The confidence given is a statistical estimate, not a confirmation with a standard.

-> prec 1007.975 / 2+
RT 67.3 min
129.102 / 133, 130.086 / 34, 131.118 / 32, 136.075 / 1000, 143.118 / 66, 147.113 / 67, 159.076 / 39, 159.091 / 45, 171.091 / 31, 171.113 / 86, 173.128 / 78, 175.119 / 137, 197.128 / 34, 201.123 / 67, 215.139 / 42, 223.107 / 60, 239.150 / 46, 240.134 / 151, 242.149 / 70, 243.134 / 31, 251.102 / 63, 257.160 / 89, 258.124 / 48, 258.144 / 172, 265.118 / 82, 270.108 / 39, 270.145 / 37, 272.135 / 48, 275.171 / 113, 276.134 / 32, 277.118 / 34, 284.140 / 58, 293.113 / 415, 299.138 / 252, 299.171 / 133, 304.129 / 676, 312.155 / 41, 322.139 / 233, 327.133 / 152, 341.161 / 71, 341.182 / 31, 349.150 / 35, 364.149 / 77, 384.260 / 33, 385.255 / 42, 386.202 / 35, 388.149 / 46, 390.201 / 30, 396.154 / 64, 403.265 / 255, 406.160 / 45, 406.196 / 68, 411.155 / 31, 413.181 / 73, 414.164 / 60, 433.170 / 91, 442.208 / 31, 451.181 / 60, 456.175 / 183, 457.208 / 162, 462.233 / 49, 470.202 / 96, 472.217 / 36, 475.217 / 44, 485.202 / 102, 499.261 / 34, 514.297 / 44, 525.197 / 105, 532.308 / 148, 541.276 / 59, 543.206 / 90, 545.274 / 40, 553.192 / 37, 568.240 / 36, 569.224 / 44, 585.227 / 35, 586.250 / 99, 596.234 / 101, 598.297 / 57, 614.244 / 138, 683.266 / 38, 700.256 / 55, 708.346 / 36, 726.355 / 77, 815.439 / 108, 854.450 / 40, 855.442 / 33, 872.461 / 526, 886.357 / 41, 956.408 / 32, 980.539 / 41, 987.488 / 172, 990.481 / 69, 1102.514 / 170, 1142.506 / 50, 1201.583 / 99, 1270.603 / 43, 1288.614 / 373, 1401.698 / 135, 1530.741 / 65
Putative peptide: ASYYEISVDDGPWEKQK
Assignment confidence: confident
Modified residues: none
Calculated monoisotopic mass: 2013.9320 Da
Share of listed intensity explained: 75%
Bond coverage: 14 of 16
Observed mass: 2013.935 Da
Residues the ladder does not order: A1-S2, P12-W13
Peak assignments: 136.075 -> immonium Y, 304.129 -> b3-H2O, 872.461 -> y7, 293.113 -> YE internal, 1288.614 -> y11, 403.265 -> y3, 299.138 -> YY-CO internal, 322.139 -> b3, 456.175 -> YYE internal, 987.488 -> y8, 258.144 -> y2-NH3, 1102.514 -> y9, 457.208 -> a4, 327.133 -> YY internal, 532.308 -> y4, 614.244 -> b5, 1401.698 -> y12, 129.102 -> y1-H2O, 275.171 -> y2, 815.439 -> y6, 485.202 -> b4, 596.234 -> b5-H2O, 1201.583 -> y10, 586.250 -> a5, 470.202 -> GPWE internal, 543.206 -> SYYE internal, 257.160 -> y2-H2O, 265.118 -> YE-CO internal, 173.128 -> IS-CO internal, 413.181 -> PWE internal, 341.161 -> GPW internal, 406.196 -> YEI internal, 201.123 -> IS internal, 147.113 -> y1, 1530.741 -> y13, 396.154 -> SYY-H2O internal, 251.102 -> SY internal, 223.107 -> SY-CO internal, 414.164 -> SYY internal, 541.276 -> PWEK internal, 284.140 -> PW internal, 159.091 -> immonium W, 514.297 -> y4-H2O, 1270.603 -> y11-H2O, 215.139 -> EI-CO internal, 385.255 -> y3-H2O, 854.450 -> y7-H2O, 159.076 -> b2, 270.108 -> DGP internal, 386.202 -> EKQ internal, 130.086 -> y1-NH3, 855.442 -> y7-NH3, 243.134 -> EI internal

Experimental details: Source species: Homo sapiens. Conditions of this sample: clinical group: histologically normal; time: fetal; material: liver; extract: basic reversed-phase peptide fractionation; method: basic reversed-phase fractionation, LTQ Orbitrap Elite; fraction: 25. The digesting enzyme was trypsin. The experiment used HCD for fragmentation.